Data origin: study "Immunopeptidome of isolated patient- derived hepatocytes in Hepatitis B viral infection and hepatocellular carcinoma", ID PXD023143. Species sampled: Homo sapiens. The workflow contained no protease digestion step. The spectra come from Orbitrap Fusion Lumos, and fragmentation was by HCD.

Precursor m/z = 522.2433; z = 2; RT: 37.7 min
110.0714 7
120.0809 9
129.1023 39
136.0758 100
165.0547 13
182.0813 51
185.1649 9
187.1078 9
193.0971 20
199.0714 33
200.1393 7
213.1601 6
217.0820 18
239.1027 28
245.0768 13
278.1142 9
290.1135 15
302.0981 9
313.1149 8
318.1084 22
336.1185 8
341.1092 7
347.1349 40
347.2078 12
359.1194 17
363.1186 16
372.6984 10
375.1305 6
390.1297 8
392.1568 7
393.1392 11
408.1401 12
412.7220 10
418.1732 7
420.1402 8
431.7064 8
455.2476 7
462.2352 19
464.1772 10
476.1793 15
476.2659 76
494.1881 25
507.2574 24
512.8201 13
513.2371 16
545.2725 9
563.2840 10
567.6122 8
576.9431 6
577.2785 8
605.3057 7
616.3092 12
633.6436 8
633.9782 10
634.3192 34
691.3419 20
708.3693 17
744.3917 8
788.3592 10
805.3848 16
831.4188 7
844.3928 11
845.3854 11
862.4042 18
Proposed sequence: KAFDTAGNGY
Estimated probability: 0.99
Mods: none
Monoisotopic mass: 1042.4720 Da
Intensity explained: 47%
Cleavages seen: 8 of 9
Labelled peaks: Imm-F at 120.0809; Imm-Y at 136.0758; y(1) at 182.0813; internal DT-18 at 199.0714; b(2) at 200.1393; internal DT at 217.0820; y(2) at 239.1027; y(3)-17 at 336.1185; b(3) at 347.2078; y(4)-18 at 392.1568; y(4)-17 at 393.1392; b(9)^2+ at 431.7064; b(4) at 462.2352; y(5)-17 at 464.1772; prec-18^2+ at 513.2371; b(5)-18 at 545.2725; b(5) at 563.2840; b(6)-18 at 616.3092; b(6) at 634.3192; b(7) at 691.3419; b(8)-17 at 788.3592; b(8) at 805.3848; b(9)-18 at 844.3928; b(9)-17 at 845.3854; b(9) at 862.4042